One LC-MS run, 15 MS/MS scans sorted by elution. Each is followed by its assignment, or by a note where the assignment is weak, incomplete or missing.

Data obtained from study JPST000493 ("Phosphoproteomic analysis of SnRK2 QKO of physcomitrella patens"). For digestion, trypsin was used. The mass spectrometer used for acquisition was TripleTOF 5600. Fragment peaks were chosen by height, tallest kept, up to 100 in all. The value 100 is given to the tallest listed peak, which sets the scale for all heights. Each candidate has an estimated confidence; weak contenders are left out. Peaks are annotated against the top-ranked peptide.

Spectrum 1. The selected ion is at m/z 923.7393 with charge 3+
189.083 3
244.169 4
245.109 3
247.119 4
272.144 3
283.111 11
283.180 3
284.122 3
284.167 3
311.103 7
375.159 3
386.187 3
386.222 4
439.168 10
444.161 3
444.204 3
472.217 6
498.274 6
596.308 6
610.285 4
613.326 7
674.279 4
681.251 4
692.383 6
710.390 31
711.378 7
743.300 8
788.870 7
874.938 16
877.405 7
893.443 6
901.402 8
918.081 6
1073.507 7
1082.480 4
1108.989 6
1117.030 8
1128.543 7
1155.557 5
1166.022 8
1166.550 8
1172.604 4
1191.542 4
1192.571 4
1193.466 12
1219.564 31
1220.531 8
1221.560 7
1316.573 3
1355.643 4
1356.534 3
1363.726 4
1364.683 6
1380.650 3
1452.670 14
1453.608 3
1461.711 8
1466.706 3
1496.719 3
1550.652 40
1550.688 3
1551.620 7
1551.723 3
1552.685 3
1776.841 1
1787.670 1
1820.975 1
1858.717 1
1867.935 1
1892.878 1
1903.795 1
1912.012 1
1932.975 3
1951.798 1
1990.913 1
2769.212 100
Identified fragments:
244.169,y2 +PK
613.326,y7
710.390,y8 +P
1193.466,y13
1356.534,y14 +Y
1453.608,y15 +P
1550.652,y16 +P
1108.989,y23²⁺
1166.022,y25²⁺ +GG
311.103,b2 +M(ox)Y
439.168,b3 +Q
1219.564,b12
610.285,b12²⁺
788.870,b15²⁺ +PPY
498.274,y6-H2O
596.308,y7-NH3
692.383,y8-H2O
1355.643,y15-H3PO4
1452.670,y16-H3PO4
1551.723,y17-H3PO4
1117.030,y25-H3PO4²⁺
1221.560,y26-NH3²⁺
1155.557,b12-CH4SO
283.111,a2
2769.212,p
472.217,int. PPYGG
Ranking:
* M(ox)YQGGAGGERPVPPYGGSDS(ph)PPSGAGPK | medium
* M(ox)YQGGAGGERPVPPYGGS(ph)DSPPSGAGPK | very low
Positional isomers that this scan does not fully resolve.
Precursor neutral mass: 2768.196 Da

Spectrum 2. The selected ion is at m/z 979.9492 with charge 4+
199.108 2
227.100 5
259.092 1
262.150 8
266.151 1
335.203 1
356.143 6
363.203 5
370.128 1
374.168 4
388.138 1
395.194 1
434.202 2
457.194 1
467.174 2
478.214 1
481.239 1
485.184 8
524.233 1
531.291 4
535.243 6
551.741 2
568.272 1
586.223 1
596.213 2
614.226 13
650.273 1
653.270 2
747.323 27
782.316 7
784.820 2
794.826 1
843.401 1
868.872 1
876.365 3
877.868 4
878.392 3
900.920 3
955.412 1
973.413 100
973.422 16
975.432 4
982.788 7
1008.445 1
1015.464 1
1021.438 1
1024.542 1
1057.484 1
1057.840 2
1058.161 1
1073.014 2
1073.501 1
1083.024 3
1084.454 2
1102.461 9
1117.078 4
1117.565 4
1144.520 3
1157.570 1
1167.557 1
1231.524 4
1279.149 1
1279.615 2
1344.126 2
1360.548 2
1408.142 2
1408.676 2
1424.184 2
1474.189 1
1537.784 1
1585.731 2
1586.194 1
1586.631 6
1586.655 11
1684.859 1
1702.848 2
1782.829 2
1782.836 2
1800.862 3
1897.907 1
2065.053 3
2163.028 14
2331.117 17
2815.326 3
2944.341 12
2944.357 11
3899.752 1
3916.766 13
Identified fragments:
262.150,y2 +SR
434.202,y4 +GD
535.243,y5 +T
650.273,y6 +D
747.323,y7 +P
374.168,y7²⁺
876.365,y8 +E
973.422,y9 +P
1102.461,y10 +E
551.741,y10²⁺
1231.524,y11 +E
1360.548,y12 +E
1586.655,y14 +PE
877.868,y16²⁺ +PA
481.239,b14³⁺
1800.862,b17 +EET
900.920,b17²⁺
1897.907,b18 +P
2163.028,b21 +PPA
2331.117,b23 +PA
2815.326,b27
1408.142,b27²⁺
2944.357,b28 +E
1585.731,b30²⁺ +PE
1057.484,b30³⁺
955.412,y9-H2O
478.214,y9-H2O²⁺
1084.454,y10-H2O
784.820,y14-H2O²⁺
868.872,y16-H2O²⁺
568.272,b7-H3PO4
1702.848,b17-H3PO4
1782.829,b17-H2O
2065.053,b21-H3PO4
1073.014,b21-H2O²⁺
1073.501,b21-NH3²⁺
1117.078,b23-H3PO4²⁺
1157.570,b23-NH3²⁺
975.432,p-H2O⁴⁺
3916.766,p
199.108,int. TP
227.100,int. PE
259.092,int. EE
266.151,int. PPA
356.143,int. PEE
363.203,int. PPPA
395.194,int. PAPE
457.194,int. EETP
485.184,int. PEEE
524.233,int. PAPEE
531.291,int. PPPAPA
614.226,int. PEEEE
Ranking:
* AAS(ph)PATSKPEPKPVEETPPPAPAPEEEEPEPDTGDSR | low
* AASPATS(ph)KPEPKPVEETPPPAPAPEEEEPEPDTGDSR | very low
* AASPAT(ph)SKPEPKPVEETPPPAPAPEEEEPEPDTGDSR | very low
* AASPATSKPEPKPVEET(ph)PPPAPAPEEEEPEPDTGDSR | very low
Positional isomers that this scan does not fully resolve.
Precursor neutral mass: 3915.768 Da

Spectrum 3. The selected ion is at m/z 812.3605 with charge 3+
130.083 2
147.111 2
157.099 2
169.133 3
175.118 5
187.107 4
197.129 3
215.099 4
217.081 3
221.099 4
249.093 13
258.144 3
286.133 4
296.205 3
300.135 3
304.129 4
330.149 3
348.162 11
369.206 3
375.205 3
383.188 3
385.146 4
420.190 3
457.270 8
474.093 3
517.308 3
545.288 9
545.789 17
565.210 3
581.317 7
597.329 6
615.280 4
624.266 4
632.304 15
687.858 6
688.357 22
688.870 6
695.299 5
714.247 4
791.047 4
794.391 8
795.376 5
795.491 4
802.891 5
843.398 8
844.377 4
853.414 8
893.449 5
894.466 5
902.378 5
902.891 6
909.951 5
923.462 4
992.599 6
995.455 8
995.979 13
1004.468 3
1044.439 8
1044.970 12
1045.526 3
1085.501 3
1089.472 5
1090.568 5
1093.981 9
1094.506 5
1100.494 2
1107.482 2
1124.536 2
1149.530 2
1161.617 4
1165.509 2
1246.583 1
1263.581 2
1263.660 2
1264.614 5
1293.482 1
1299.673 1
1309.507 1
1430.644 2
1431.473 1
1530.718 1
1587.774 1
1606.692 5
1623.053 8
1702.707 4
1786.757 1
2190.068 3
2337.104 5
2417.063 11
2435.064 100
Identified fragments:
175.118,y1 +R
517.308,y4 +SVR
923.462,y7 +NYE
1263.581,y10 +PNE
1702.707,y14
902.378,y15²⁺ +T
1044.439,y18²⁺ +GNL
1093.981,y19²⁺ +V
249.093,b2 +M(ox)T
348.162,b3 +V
632.304,b6 +GNL
1149.530,y9-NH3
1246.583,y10-NH3
1786.757,y15-NH3
909.951,y16-H3PO4²⁺
995.455,y18-H3PO4²⁺
2190.068,y20-H3PO4
330.149,b3-H2O
615.280,b6-NH3
221.099,a2
2435.064,p
258.144,int. TVG
Ranking:
* M(ox)TVGNLTGSQS(ph)PNENYESVRR | medium
* M(ox)TVGNLTGS(ph)QSPNENYESVRR | very low
Positional isomers that this scan does not fully resolve.
Precursor neutral mass: 2434.060 Da

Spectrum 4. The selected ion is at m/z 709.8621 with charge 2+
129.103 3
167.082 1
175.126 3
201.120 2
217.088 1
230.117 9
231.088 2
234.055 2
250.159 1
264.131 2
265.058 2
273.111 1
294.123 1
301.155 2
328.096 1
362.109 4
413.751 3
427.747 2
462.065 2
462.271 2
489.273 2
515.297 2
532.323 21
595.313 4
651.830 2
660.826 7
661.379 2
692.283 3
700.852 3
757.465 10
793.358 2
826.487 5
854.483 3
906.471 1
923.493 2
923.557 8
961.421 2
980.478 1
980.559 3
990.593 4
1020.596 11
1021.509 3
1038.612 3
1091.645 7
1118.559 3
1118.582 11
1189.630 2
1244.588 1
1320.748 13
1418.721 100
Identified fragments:
532.323,y4
757.465,y6 +PK
1021.509,y8 +PS(ph)
1118.582,y9 +P
1189.630,y10 +A
595.313,y10²⁺
230.117,b2 +TQ
301.155,b3 +A
1244.588,b11
515.297,y4-NH3
826.487,y7-H3PO4
906.471,y7-H2O
413.751,y7-H3PO4²⁺
923.557,y8-H3PO4
462.271,y8-H3PO4²⁺
1020.596,y9-H3PO4
1091.645,y10-H3PO4
700.852,p-H2O²⁺
1418.721,p
Ranking:
* TQAPPS(ph)PKPFLR | high
Precursor neutral mass: 1417.710 Da | Order not shown by the fragments: T1-Q2, P5-S6, P7-K8, P9-L11

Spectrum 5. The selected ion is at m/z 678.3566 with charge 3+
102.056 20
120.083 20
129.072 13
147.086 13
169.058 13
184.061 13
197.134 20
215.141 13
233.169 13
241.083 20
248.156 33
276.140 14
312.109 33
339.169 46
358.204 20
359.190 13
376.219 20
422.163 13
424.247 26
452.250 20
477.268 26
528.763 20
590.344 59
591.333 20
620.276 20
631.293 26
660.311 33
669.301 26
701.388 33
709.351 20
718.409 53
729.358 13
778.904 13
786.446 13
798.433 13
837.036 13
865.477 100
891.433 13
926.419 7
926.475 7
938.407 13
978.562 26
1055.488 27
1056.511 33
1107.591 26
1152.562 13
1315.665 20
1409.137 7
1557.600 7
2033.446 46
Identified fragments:
376.219,y3 +QTK
477.268,y4 +T
590.344,y5 +L
718.409,y6 +Q
865.477,y7 +F
978.562,y8 +I
1107.591,y9 +E
926.475,b8
1055.488,b9 +E
1315.665,b11 +IF
358.204,y3-H2O
359.190,y3-NH3
701.388,y6-NH3
339.169,b3-H2O
452.250,b4-H2O
709.351,b6-H2O
102.056,a1
215.141,a2
120.083,imm. F
Ranking:
* EINLQEAQEIFQLTQTK | fairly high
Precursor neutral mass: 2032.048 Da | Order not shown by the fragments: E1-Q8, Q15-K17

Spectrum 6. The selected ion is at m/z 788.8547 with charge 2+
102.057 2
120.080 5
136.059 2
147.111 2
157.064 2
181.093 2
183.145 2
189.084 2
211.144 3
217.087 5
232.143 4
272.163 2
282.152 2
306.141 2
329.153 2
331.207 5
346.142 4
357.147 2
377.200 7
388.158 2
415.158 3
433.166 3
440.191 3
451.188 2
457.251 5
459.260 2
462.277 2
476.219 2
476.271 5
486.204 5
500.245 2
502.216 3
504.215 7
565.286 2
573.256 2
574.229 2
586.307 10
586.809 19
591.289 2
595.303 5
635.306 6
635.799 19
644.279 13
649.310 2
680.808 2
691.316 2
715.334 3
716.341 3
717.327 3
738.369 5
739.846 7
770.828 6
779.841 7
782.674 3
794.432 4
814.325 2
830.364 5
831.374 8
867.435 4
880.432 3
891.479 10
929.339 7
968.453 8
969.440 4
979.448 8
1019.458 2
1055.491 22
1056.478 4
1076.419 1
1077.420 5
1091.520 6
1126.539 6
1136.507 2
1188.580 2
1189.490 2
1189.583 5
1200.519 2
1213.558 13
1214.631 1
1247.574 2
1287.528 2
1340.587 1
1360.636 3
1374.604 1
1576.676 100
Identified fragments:
147.111,y1 +K
377.200,y3 +TE
476.271,y4 +V
591.289,y5 +D
738.369,y6 +F
968.453,y8 +TE
1055.491,y9 +S
1126.539,y10 +A
1213.558,y11 +S
1360.636,y12 +F
680.808,y12²⁺
451.188,b4
1200.519,b11
476.219,y8-NH3²⁺
715.334,y13-H2O²⁺
346.142,b3-H2O
433.166,b4-H2O
504.215,b5-H2O
102.057,a1
189.084,a2
779.841,p-H2O²⁺
120.080,imm. F
Ranking:
* ESFSASTEFDVTEK | high
Precursor neutral mass: 1575.695 Da | Order not shown by the fragments: E1-S2, T7-E8, T12-E13

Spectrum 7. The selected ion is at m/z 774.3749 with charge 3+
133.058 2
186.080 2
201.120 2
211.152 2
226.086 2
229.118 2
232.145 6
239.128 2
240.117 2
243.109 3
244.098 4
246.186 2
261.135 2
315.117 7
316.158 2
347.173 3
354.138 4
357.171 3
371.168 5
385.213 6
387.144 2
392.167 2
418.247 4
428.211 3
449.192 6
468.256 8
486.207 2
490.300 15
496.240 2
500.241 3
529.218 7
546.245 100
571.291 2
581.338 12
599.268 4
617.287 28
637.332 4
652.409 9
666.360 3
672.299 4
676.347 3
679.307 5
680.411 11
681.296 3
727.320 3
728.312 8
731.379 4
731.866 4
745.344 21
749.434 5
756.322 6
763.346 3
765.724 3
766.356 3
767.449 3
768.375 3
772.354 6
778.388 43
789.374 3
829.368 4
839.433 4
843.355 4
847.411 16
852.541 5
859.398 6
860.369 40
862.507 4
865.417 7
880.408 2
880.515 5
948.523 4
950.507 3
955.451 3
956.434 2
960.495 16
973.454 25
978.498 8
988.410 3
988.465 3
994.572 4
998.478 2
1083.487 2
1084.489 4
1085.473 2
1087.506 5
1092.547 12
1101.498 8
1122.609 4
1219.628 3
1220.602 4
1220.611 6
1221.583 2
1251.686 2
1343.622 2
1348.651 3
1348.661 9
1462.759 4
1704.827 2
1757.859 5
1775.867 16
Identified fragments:
232.145,y2 +GR
392.167,y3 +C(cam)
449.192,y4 +G
546.245,y5 +P
617.287,y6 +A
745.344,y7 +Q
860.369,y8 +D
973.454,y9 +L
1101.498,y10 +Q
1343.622,y12 +NQ
672.299,y12²⁺
772.354,y14²⁺ +SI
385.213,b3 +RVE
679.307,b5 +T(ph)L
778.388,b6 +V
865.417,b7 +S
978.498,b8 +I
1092.547,b9 +N
1220.602,b10 +Q
1348.661,b11 +Q
731.379,b12²⁺ +L
1704.827,b14 +DQ
1775.867,b15 +A
529.218,y5-NH3
728.312,y7-NH3
843.355,y8-NH3
955.451,y9-H2O
956.434,y9-NH3
1083.487,y10-H2O
1084.489,y10-NH3
468.256,b4-H3PO4
581.338,b5-H3PO4
680.411,b6-H3PO4
767.449,b7-H3PO4
847.411,b7-H2O
880.515,b8-H3PO4
960.495,b8-H2O
994.572,b9-H3PO4
1122.609,b10-H3PO4
1757.859,b15-H2O
839.433,b15-H3PO4²⁺
950.507,a8
768.375,p-H2O³⁺
229.118,int. VE
243.109,int. NQ
371.168,int. NQQ
428.211,int. LDQA
Ranking:
* RVET(ph)LVSINQQLDQAPGC(cam)GR | high
Precursor neutral mass: 2320.103 Da | Order not shown by the fragments: R1-E3, T4-L5, G19-R20

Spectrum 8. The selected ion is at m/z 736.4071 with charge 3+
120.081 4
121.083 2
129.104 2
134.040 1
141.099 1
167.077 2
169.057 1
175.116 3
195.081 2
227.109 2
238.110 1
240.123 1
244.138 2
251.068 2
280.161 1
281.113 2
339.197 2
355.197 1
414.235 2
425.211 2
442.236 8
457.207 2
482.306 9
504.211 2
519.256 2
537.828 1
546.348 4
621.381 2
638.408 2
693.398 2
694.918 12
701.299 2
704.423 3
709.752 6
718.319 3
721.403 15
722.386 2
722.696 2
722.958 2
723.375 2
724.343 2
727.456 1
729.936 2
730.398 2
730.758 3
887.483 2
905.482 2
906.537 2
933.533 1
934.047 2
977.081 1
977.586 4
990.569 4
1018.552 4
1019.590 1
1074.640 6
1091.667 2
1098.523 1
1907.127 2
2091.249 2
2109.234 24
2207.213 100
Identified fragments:
175.116,y1 +R
482.306,y4 +PPL
638.408,y5 +R
1091.667,y10
546.348,y10²⁺
694.918,y13²⁺ +PSL
244.138,b2 +RS
442.236,b4 +PT
621.381,y5-NH3
906.537,y8-NH3
977.586,y9-NH3
1074.640,y10-NH3
537.828,y10-NH3²⁺
933.533,y18-H3PO4²⁺
977.081,y19-H3PO4²⁺
227.109,b2-NH3
425.211,b4-NH3
721.403,b7-H3PO4
905.482,b9-H3PO4
1018.552,b10-H3PO4
1098.523,b10-H2O
730.398,p-H2O³⁺
355.197,int. PASV
Ranking:
* RSPTPLS(ph)PSLPASVVRPPLR | fairly high
Precursor neutral mass: 2206.199 Da | Order not shown by the fragments: R1-S2, P3-T4, P5-S7, P8-L10, P11-V15, P17-L19

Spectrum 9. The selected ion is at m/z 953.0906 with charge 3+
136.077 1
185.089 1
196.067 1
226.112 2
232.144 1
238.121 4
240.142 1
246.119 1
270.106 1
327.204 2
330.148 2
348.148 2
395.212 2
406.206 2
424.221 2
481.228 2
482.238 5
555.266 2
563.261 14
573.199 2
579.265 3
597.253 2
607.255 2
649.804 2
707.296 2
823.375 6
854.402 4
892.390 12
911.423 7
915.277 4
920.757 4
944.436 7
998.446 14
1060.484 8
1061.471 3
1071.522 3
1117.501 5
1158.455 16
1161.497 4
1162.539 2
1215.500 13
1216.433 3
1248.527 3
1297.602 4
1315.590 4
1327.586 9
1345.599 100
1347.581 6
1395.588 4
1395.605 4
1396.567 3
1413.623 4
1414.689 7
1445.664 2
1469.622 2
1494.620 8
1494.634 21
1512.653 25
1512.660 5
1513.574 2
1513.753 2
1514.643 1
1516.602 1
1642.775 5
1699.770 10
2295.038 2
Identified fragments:
232.144,y2 +GR
395.212,y3 +Y
482.238,y4 +S
597.253,y5 +D
854.402,y8 +SGL
911.423,y9 +G
998.446,y10 +S
1161.497,y11 +Y
1248.527,y12 +S
1345.599,y13 +P
1642.775,y16 +PTV
1699.770,y17 +G
2295.038,y22
563.261,b4
823.375,b6 +PY
1158.455,b9 +S(ph)PA
1215.500,b10 +G
707.296,b12²⁺ +PT
1512.653,b13 +V
1327.586,y13-H2O
892.390,b7-H3PO4
1060.484,b9-H3PO4
1117.501,b10-H3PO4
1315.590,b12-H3PO4
1395.588,b12-H2O
1396.567,b12-NH3
1414.689,b13-H3PO4
1494.634,b13-H2O
424.221,int. PAGPT
136.077,imm. Y
Ranking:
* (ac)-SYNRPYS(ph)PAGPTVPSYSGSGLDSYGR | high
Precursor neutral mass: 2856.250 Da | Order not shown by the fragments: S1-R4, P5-Y6, S7-A9, P11-T12, S19-L21, G25-R26

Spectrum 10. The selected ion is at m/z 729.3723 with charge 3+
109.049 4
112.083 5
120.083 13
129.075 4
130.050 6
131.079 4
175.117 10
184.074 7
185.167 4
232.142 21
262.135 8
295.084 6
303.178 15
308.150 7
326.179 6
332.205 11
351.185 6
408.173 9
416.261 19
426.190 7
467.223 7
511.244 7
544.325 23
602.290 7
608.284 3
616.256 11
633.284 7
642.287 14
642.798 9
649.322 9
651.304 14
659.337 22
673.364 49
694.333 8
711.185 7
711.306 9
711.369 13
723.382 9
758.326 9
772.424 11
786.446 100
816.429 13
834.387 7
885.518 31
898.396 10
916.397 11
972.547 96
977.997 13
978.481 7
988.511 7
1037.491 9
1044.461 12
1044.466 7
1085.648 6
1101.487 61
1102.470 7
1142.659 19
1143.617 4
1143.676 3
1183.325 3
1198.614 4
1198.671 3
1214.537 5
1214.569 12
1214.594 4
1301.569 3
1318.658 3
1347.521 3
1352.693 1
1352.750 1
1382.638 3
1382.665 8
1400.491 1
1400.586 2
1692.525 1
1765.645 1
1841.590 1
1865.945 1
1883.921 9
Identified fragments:
175.117,y1 +R
232.142,y2 +G
303.178,y3 +A
416.261,y4 +I
544.325,y5 +Q
673.364,y6 +E
786.446,y7 +I
885.518,y8 +V
972.547,y9 +S
1085.648,y10 +I
1142.659,y11 +G
616.256,b5
758.326,b7 +AA
916.397,b9 +SA
1044.461,b10 +Q
1101.487,b11 +G
1214.569,b12 +I
651.304,b13²⁺ +S
1883.921,b18
977.997,b19²⁺ +A
694.333,b7-CH4SO
898.396,b9-H2O
1037.491,b11-CH4SO
642.287,b13-H2O²⁺
642.798,b13-NH3²⁺
1382.665,b14-H2O
1865.945,b18-H2O
723.382,p-H2O³⁺
Ranking:
* M(ox)M(ox)LAHAASAQGISVIEQIAGR | high
Precursor neutral mass: 2185.095 Da | Order not shown by the fragments: M1-H5, S8-A9

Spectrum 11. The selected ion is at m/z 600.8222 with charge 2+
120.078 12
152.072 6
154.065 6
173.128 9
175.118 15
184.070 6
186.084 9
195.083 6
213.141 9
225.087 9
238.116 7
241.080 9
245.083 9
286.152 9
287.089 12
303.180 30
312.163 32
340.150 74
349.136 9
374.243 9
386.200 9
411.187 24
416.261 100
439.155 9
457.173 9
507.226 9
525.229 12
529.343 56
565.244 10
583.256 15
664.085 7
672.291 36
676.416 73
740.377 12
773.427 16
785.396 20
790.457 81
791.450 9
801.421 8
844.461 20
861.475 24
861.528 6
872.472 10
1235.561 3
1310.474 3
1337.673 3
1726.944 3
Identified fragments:
175.118,y1 +R
303.180,y2 +Q
416.261,y3 +L
529.343,y4 +I
676.416,y5 +F
790.457,y6 +N
241.080,b2 +(pyro)-QE
340.150,b3 +V
411.187,b4 +A
525.229,b5 +N
672.291,b6 +F
286.152,y2-NH3
773.427,y6-NH3
844.461,y7-NH3
507.226,b5-H2O
374.243,int. FIL
120.078,imm. F
Ranking:
* (pyro)-QEVANFILQR | high
Precursor neutral mass: 1199.630 Da | Order not shown by the fragments: Q1-E2

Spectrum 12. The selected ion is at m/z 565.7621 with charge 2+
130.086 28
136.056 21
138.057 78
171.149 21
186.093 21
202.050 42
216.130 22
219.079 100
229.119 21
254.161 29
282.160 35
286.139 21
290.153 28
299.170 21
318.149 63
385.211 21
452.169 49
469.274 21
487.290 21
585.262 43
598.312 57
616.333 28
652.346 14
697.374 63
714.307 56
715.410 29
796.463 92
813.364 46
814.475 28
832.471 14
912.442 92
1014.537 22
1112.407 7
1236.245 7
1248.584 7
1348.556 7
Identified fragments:
585.262,y5
714.307,y6 +E
813.364,y7 +V
912.442,y8 +V
219.079,b2 +AM(ox)
318.149,b3 +V
130.086,y1-NH3
216.130,y2-H3PO4
487.290,y5-H3PO4
616.333,y6-H3PO4
814.475,y8-H3PO4
290.153,a3
229.119,int. VE
286.139,int. VEG
Ranking:
* AM(ox)VVEGLTS(ph)K | medium
* AM(ox)VVEGLT(ph)SK | very low
Positional isomers that this scan does not fully resolve.
Precursor neutral mass: 1129.510 Da

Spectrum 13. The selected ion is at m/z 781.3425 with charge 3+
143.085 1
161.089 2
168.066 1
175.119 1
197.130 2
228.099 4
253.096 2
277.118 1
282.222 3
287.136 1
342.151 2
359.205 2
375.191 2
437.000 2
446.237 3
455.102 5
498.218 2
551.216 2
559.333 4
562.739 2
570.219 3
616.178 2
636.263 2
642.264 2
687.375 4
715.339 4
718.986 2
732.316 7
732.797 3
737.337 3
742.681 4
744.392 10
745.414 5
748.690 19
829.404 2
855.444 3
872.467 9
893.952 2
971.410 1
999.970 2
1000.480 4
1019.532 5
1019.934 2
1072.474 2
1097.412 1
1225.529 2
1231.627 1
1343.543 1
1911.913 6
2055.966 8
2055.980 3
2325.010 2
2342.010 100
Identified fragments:
175.119,y1 +R
446.237,y4 +AAE
687.375,y6 +QI
744.392,y7 +G
872.467,y8 +Q
1019.532,y9 +F
829.404,y14²⁺
1019.934,b19²⁺
287.136,y2-NH3
855.444,y8-NH3
1231.627,y11-H2O
1911.913,y17-H3PO4
999.970,y18-H3PO4²⁺
2055.966,y19-H3PO4
228.099,b3-H2O
498.218,b10-H3PO4²⁺
562.739,b11-H3PO4²⁺
1225.529,b12-H3PO4
748.690,p-H3PO4³⁺
2342.010,p
1000.480,y18-H3PO4²⁺ M+1
Ranking:
* TSGSGS(ph)QHDRETFQGQIAAER | low
* TSGS(ph)GSQHDRETFQGQIAAER | low
Positional isomers that this scan does not fully resolve.
Precursor neutral mass: 2341.006 Da

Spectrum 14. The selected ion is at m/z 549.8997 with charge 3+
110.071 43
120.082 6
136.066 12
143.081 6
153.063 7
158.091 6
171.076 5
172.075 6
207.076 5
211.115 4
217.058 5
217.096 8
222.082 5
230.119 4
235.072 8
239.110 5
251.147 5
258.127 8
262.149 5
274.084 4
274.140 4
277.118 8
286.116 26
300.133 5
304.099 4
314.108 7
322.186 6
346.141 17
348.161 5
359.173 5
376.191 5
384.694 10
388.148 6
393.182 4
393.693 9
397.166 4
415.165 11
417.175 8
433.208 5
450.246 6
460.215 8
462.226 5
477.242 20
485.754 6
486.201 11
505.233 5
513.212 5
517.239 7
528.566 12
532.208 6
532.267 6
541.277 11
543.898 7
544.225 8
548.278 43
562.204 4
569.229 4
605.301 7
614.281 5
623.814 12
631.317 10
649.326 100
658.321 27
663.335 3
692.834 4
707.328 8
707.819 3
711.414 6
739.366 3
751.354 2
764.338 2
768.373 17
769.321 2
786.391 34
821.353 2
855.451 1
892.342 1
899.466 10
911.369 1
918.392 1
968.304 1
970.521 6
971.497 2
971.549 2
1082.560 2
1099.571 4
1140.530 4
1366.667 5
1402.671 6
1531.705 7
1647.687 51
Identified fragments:
262.149,y2 +SR
376.191,y3 +N
477.242,y4 +T
548.278,y5 +A
649.326,y6 +T
786.391,y7 +H
393.693,y7²⁺
899.466,y8 +L
450.246,y8²⁺
970.521,y9 +A
485.754,y9²⁺
623.814,y11²⁺ +FE
235.072,b2 +M(ox)S
158.091,y1-NH3
359.173,y3-NH3
460.215,y4-NH3
230.119,y4-H2O²⁺
631.317,y6-H2O
768.373,y7-H2O
384.694,y7-H2O²⁺
541.277,y10-H2O²⁺
658.321,y12-H3PO4²⁺
1402.671,y13-H3PO4
171.076,b2-CH4SO
304.099,b3-H3PO4
764.338,b7-H3PO4
207.076,a2
517.239,p-H3PO4³⁺
528.566,p-CH4SO³⁺
543.898,p-H2O³⁺
544.225,p-NH3³⁺
1647.687,p
274.140,int. TAT
277.118,int. FE
322.186,int. ALH
110.071,imm. H
120.082,imm. F
Ranking:
* M(ox)SS(ph)FEALHTATNSR | high
Precursor neutral mass: 1646.677 Da | Order not shown by the fragments: M1-S2, F4-E5, S13-R14

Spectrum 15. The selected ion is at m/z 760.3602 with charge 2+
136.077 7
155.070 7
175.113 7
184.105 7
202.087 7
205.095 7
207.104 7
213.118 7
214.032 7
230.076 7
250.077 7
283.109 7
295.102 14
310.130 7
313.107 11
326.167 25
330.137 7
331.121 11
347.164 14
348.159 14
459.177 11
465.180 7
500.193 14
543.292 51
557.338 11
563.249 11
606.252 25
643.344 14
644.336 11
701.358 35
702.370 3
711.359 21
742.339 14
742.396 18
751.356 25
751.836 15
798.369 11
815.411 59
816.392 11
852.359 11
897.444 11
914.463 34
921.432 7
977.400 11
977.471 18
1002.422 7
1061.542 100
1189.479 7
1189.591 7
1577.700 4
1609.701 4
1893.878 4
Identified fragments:
347.164,y3 +GDR
543.292,y5 +PV
644.336,y6 +T
701.358,y7 +G
815.411,y8 +N
914.463,y9 +V
1061.542,y10 +F
1189.591,y11 +Q
230.076,b2 +DN
331.121,b3 +T
459.177,b4 +Q
606.252,b5 +F
330.137,y3-NH3
798.369,y8-NH3
897.444,y9-NH3
751.356,p-H2O²⁺
751.836,p-NH3²⁺
Ranking:
* DNTQFVNGTPVGDR | high
Precursor neutral mass: 1518.706 Da | Order not shown by the fragments: D1-N2, P10-V11, G12-R14